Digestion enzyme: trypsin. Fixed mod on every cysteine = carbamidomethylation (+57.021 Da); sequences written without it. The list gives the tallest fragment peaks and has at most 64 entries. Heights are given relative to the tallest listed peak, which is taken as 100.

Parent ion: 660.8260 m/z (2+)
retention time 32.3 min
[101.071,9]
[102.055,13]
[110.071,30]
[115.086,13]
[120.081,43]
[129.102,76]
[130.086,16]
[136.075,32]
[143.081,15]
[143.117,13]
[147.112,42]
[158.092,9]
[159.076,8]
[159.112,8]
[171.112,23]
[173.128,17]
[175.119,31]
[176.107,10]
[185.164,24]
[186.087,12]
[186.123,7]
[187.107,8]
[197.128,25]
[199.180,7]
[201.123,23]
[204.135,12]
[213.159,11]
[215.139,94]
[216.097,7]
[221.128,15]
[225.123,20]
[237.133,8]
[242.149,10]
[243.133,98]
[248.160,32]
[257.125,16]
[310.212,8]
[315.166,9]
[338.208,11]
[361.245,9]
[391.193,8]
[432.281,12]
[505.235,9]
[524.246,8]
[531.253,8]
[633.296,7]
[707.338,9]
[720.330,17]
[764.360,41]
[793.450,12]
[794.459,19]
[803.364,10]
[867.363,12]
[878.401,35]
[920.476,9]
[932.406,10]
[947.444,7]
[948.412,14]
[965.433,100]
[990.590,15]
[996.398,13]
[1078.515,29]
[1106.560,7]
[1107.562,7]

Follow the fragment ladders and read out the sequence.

The precursor, m/z 660.8260 with charge state 2+, has neutral mass 1319.637 Da.

The y ions, taken from the C-terminus, build up from water plus a proton (19.018):
y1 147.112: +128.094 = K
y2 248.160: +101.048 = T
y3 361.245: +113.085 = L/I
y4 432.281: +71.036 = A
y6 707.338: +275.057 = possibly C(+57.02) + D (order not shown)
y7 764.360: +57.022 = G
y8 878.401: +114.041 = N
y9 965.433: +87.032 = S
y10 1078.515: +113.082 = L/I
Between the last y ion and the whole peptide (MH+): 242.13 = possibly E + L/I, or K + N (order not shown)

These singly charged ions give only part of the sequence: <gap 242.13>LSNG<gap 275.057>ALTK. L stands for leucine or isoleucine, which have the same mass.

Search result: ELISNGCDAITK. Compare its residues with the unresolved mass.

EL accounts for the 242.13 gap (calc. 242.127).
C[+57.0215]D accounts for the 275.057 gap (calc. 275.058).
The peptide's calculated mass is 1319.639 Da.

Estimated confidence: 99%
Identified fragments: y9 at 965.433, b2 at 243.133, a2 at 215.139, y1-H2O at 129.102, y1 at 147.112, y7 at 764.360, y8 at 878.401, y2 at 248.160, y10 at 1078.515, IS internal at 201.123, b2-H2O at 225.123, IS-CO internal at 173.128, y1-NH3 at 130.086, y9-NH3 at 948.412, a1 at 102.055, y4 at 432.281, b3-H2O at 338.208, y3 at 361.245, ISN internal at 315.166, y6 at 707.338, y10-NH3 2+ at 531.253